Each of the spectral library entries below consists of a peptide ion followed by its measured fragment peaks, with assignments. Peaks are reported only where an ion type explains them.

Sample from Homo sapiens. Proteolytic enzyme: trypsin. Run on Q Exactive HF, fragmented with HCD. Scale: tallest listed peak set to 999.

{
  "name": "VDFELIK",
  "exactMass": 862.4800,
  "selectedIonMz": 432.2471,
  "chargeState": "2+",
  "peak_mz": [147.113, 187.108, 215.103, 260.197, 373.281, 390.202, 392.145, 502.325, 505.229, 649.392, 746.402, 764.419],
  "rel_int": [104, 272, 216, 228, 125, 249, 431, 101, 304, 580, 43, 999],
  "assignment": ["y(1)", "a(2)", "b(2)", "y(2)", "y(3)", "internal FEL", "internal DFE", "y(4)", "internal DFEL", "y(5)", "y(6)-H2O", "y(6)"]
}
Confidence: high, 99%

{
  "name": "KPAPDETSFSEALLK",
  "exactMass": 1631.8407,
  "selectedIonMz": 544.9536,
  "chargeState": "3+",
  "peak_mz": [147.113, 185.130, 199.180, 213.087, 217.081, 227.177, 260.197, 288.119, 297.191, 361.180, 373.282, 395.227, 404.232, 404.694, 413.170, 444.319, 509.271, 573.362, 638.314, 660.394, 721.357, 739.356, 807.460, 808.386, 826.390, 894.486, 973.475, 995.545],
  "rel_int": [178, 56, 60, 103, 122, 69, 260, 179, 150, 65, 126, 67, 69, 131, 110, 213, 321, 190, 428, 999, 206, 293, 539, 207, 294, 372, 81, 86],
  "assignment": ["y(1)", "internal AL", "internal LL-CO", "internal PD", "internal SE", "internal LL", "y(2)", "internal SEA", "b(3)", "b(7)-H2O^2", "y(3)", "y(7)-H2O^2", "y(7)^2", "b(8)-H2O^2", "internal APDE", "y(4)", "b(5)", "y(5)", "b(6)", "y(6)", "b(7)-H2O", "b(7)", "y(7)", "b(8)-H2O", "b(8)", "y(8)", "b(9)", "y(9)"]
}
Confidence: high, 99%